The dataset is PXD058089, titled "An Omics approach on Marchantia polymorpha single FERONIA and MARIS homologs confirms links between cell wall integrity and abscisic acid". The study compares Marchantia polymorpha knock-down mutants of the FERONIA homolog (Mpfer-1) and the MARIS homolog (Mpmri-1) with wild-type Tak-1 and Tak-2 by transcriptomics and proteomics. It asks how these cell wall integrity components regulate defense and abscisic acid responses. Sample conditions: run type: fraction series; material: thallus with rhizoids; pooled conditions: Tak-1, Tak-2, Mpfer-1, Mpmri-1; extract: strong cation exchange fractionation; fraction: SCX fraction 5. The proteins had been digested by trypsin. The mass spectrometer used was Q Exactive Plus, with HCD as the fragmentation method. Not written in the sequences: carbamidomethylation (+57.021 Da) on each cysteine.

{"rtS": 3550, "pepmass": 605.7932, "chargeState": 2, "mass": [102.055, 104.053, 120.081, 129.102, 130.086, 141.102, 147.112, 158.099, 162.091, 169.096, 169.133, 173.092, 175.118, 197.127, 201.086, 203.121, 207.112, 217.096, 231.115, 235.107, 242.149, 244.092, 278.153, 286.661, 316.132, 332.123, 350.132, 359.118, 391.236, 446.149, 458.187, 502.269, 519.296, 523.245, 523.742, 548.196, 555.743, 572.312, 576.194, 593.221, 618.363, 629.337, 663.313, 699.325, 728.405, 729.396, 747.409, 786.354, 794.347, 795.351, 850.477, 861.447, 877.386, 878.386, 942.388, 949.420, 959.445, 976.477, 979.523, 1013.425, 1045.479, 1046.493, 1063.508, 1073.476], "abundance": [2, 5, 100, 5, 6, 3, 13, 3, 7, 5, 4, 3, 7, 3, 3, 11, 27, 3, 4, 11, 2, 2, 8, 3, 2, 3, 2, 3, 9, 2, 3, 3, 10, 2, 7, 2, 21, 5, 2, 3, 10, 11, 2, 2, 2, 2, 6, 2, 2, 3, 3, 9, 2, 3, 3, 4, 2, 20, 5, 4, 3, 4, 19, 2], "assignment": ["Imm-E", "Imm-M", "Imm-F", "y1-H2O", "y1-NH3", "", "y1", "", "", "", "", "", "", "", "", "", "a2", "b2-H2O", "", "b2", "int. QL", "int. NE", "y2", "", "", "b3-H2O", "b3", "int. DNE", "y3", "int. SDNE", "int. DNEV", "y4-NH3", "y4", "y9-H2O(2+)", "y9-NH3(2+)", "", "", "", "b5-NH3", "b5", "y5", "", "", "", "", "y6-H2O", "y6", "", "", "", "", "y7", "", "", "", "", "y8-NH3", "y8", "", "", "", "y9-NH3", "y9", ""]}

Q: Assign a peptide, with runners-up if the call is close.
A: FSDNEVQLMK
Conf.: near certain, 99%

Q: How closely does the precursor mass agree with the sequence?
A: The m/z should be 605.7923 in theory, so the error is +1.5 ppm.